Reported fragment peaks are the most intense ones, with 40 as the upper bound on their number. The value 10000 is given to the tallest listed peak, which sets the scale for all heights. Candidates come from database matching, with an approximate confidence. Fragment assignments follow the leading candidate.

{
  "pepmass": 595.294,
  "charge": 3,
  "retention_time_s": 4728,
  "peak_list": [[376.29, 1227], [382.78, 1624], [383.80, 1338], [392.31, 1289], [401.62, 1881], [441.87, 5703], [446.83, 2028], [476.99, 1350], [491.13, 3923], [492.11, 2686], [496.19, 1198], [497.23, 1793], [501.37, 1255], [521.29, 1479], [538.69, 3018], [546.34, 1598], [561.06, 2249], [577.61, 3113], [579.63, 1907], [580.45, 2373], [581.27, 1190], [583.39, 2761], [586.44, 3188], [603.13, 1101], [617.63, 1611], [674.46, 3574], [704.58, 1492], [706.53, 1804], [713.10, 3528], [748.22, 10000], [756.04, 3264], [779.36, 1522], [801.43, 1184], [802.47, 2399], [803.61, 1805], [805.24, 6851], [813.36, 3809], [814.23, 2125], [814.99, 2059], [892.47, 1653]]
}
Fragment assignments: b12^2 (805.24), b11^2 (756.04), y7^2 or b6^2 (446.83), b6 or y7 (892.47), b5 (779.36), b3 or b7^2 (521.29), y4 (501.37)
Interpretation: (+229.16)-GSFEELC(+45.99)QNQVVR - good, 90%
Modified residues: a TMT 6/10/11-plex tag on the N-terminus and methylthio (MMTS) blocking on C7
Elemental formula: C72[13C]4H123N20[15N]O24S2
Explained intensity: 18%
Cleavages seen: 4 of 12
Neutral mass: 1782.860 Da

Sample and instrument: Organism: Homo sapiens. The peptides come from proteins digested with trypsin. The instrument in this experiment was Orbitrap Fusion Lumos; ions were fragmented by CID. Fragment m/z values are accurate only to about 0.5.